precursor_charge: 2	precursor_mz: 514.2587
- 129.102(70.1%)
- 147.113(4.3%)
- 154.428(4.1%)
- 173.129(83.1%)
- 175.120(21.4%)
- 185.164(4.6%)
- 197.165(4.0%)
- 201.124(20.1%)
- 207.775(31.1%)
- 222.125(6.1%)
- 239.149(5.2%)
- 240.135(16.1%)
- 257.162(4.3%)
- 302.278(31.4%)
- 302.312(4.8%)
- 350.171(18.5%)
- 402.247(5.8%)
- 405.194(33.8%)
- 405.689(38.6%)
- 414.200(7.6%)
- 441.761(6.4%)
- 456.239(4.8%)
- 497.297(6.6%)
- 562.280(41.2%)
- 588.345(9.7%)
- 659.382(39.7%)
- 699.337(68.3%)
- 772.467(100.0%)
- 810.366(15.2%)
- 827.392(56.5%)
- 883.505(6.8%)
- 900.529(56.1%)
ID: SIQHC[Carbamidomethyl]NIR (firm)
PTMs: carbamidomethylation on C5
Explained intensity: 46%
Bond coverage: 5 of 7
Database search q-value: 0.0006
From protein: Fibrillin-1 (FBN1, P35555)
Residues whose order the peaks leave open: S1-I2, N6-I7
Labelled peaks: 175.120 [y1], 402.247 [y3], 562.280 [y4], 699.337 [y5], 350.171 [y5²⁺], 827.392 [y6], 414.200 [y6²⁺], 201.124 [b2], 810.366 [y6-NH3], 405.689 [y6-NH3²⁺], 173.129 [a2]

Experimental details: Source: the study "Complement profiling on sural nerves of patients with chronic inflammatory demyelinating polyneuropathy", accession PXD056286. Source species: Homo sapiens. Recorded for this sample: material: sural nerve. The sample was digested using trypsin. Fragment spectra were generated by HCD and measured on Q Exactive HF.